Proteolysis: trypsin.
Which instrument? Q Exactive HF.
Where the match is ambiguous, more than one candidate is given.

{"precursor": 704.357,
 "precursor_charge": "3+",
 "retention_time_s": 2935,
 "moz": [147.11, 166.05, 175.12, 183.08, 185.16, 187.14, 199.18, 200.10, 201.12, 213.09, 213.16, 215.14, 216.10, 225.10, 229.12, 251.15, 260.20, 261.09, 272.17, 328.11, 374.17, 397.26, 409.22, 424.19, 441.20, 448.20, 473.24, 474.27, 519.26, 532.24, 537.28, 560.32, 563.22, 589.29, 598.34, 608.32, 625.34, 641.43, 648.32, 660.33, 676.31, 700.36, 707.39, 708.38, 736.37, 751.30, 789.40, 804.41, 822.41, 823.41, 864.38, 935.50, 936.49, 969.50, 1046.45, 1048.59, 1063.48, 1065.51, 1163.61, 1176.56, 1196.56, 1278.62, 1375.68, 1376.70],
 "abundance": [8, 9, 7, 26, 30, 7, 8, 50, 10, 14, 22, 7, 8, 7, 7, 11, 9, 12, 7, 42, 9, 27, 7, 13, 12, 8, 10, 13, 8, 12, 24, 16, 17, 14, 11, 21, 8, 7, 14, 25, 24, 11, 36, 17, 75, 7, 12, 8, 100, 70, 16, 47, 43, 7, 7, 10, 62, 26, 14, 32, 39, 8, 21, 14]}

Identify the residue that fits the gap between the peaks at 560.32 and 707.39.
Observed 147.07, residue mass 147.07, matched to phenylalanine (F).

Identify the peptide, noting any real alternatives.
AQISHAQPDDLIDFYHLK - 0.99

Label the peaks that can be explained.
y6 at 822.41, b7 at 736.37, b10 at 1063.48, b2 at 200.10, y7 at 935.50, internal PDD at 328.11, y5 at 707.39, b11 at 1176.56, y3 at 397.26, b2-NH3 at 183.08, b5 at 537.28, y11 at 1375.68, b6 at 608.32, internal DFYH at 563.22, y4 at 560.32, y9 at 1163.61, internal PD at 213.09, internal SHAQ at 424.19, b10²⁺ at 532.24, internal PDDL at 441.20, internal HL at 251.15, internal IS at 201.12, y8 at 1048.59, y2 at 260.20, internal FYH at 448.20, y1 at 147.11, y10 at 1278.62, y6-H2O at 804.41, b5-H2O at 519.26, internal SH at 225.10, internal ISHA at 409.22, internal DL at 229.12, b10-NH3 at 1046.45
Likely co-fragmented peptide: IVMELYADTTPR (2+), giving y1 at 175.12, b2 at 213.16, y2 at 272.17, b4 at 473.24, y4 at 474.27, y5 at 589.29, y6 at 660.33, y10 at 1196.56